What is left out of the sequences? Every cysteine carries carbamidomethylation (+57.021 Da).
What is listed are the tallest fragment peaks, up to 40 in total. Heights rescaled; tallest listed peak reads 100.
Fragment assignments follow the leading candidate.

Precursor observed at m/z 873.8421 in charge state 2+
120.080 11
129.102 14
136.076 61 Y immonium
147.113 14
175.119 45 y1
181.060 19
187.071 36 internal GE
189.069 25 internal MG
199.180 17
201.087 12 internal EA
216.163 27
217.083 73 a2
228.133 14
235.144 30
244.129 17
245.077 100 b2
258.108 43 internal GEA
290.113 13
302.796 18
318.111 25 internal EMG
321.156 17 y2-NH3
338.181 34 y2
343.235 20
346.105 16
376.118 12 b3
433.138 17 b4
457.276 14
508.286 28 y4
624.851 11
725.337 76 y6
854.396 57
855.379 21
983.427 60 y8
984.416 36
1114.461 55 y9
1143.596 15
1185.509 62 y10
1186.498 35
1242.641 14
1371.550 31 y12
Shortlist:
- DEMGEAMEEGCGIYR, 99%
Modified residues: only the fixed ones
Chemical formula: C69H107N19O28S3
Mass error: +0.1 ppm
Share of listed intensity explained: 65%
Residues the ladder does not order: D1-E2, G10-C11, G12-I13

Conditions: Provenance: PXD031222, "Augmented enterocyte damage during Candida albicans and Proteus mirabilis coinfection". The study's record names Candida albicans and Proteus mirabilis HI4320. Sample details: strain: HI4320; medium: KBM cell culture medium; treatment: none (unconditioned medium); time: 5 h. The peptides come from proteins digested with trypsin. The experiment used Q Exactive HF as its mass spectrometer.